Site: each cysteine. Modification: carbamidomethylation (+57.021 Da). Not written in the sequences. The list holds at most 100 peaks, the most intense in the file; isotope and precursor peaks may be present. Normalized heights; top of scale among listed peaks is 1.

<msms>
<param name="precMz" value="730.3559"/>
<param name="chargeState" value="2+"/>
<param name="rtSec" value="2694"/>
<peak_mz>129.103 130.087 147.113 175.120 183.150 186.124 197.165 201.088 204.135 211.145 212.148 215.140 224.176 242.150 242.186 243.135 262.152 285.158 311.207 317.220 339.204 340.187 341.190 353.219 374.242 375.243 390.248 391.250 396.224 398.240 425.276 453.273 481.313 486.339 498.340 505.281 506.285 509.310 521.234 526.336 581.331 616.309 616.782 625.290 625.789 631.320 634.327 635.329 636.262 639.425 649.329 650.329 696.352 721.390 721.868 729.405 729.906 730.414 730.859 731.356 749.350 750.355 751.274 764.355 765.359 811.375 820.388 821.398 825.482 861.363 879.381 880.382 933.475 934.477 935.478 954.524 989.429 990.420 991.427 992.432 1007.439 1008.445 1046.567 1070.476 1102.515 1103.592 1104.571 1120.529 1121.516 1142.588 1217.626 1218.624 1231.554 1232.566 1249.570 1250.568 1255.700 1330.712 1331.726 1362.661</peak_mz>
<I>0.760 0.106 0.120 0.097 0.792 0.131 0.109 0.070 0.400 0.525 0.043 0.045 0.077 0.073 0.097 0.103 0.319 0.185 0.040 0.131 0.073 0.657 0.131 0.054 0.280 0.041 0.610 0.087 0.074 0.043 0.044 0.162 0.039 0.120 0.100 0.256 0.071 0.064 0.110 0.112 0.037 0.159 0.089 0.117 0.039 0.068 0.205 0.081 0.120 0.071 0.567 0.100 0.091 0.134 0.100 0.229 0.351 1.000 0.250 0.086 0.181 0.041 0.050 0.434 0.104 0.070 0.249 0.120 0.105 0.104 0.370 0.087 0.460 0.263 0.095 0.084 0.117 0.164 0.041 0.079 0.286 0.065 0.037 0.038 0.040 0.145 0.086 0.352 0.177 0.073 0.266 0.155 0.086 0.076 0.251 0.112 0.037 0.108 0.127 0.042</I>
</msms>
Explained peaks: y(1) +K (147.113) | y(3) +SR (390.248) | y(4) +D (505.281) | y(6) +GS (649.329) | y(7) +D (764.355) | y(8) +D (879.381) | y(9) +Q (1007.439) | y(10) +L (1120.529) | y(11) +E (1249.570) | y(11)++ (625.290) | y(12) +L (1362.661) | b(2) +PL (211.145) | b(3) +E (340.187) | b(4) +L (453.273) | b(5) +Q (581.331) | b(6) +D (696.352) | b(7) +D (811.375) | b(10) +GSD (1070.476) | y(1)-H2O (129.103) | y(1)-NH3 (130.087) | y(6)-H2O (631.320) | y(8)-H2O (861.363) | y(9)-H2O (989.429) | y(9)-NH3 (990.420) | y(10)-H2O (1102.515) | y(11)-H2O (1231.554) | y(11)-NH3++ (616.782) | a(2) (183.150) | a(4) (425.276) | internal LE-CO (215.140) | internal LQ (242.150) | internal LE (243.135) | b(2) 13C (212.148) | b(3) 13C (341.190) | y(3) 13C (391.250) | y(4) 13C (506.285) | y(11)++ 13C (625.789) | y(6) 13C (650.329) | y(7) 13C (765.359) | y(8) 13C (880.382) | y(9)-NH3 13C (991.427) | y(9) 13C (1008.445) | y(11)-H2O 13C (1232.566) | y(11) 13C (1250.568)
Rank 1: PLELQDDGSDSRK
Certainty: 99%
Not ruled out: -
Mods: none; Elemental formula: C59H98N18O25; Calculated monoisotopic mass: 1458.6951 Da; Precursor error: +1.5 ppm; From protein: Vacuolar protein sorting-associated protein 72 homolog (VPS72, Q15906); Measured neutral mass: 1458.697 Da; Order taken from the database: G8-S9, S11-R12

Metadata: In terms of species, the sample is from Homo sapiens. Peptides were fragmented with HCD.